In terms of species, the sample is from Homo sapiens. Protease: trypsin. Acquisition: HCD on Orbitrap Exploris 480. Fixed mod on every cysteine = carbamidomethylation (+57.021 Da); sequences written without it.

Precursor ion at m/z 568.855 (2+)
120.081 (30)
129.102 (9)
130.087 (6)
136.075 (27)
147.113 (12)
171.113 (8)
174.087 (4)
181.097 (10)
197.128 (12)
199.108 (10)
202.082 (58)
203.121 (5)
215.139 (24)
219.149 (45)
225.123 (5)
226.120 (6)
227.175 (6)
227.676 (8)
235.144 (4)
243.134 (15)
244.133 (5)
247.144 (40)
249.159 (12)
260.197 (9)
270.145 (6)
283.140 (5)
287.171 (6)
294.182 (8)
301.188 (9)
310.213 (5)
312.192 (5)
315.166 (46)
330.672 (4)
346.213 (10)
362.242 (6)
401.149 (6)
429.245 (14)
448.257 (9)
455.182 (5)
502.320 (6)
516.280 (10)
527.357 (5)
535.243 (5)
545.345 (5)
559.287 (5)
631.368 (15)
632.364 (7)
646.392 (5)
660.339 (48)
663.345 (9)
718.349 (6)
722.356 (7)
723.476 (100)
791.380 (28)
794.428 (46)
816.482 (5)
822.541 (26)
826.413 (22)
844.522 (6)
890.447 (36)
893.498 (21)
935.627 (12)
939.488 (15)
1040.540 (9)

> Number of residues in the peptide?
The peptide is 11 residues long.

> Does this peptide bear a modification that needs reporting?
None.

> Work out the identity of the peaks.
723.476  y7
202.082  b2
315.166  b3
822.541  y8
935.627  y9
147.113  y1
129.102  y1-H2O
301.188  y3
130.087  y1-NH3
362.242  y7++
287.171  a3
527.357  y5
310.213  int(IVP)
174.087  a2

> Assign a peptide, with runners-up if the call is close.
SNIVPVLLGPK
Probability: 99%

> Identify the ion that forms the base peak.
You are looking at y7 at m/z 723.476, which corresponds to the last 7 residues (PVLLGPK), charge 1+.

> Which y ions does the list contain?
y1, y3, y5, y7, y8 and y9.

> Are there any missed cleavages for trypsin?
The peptide contains none.

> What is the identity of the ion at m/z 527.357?
mz=527.357; ion=y5; description=the last 5 residues (LLGPK), charge 1+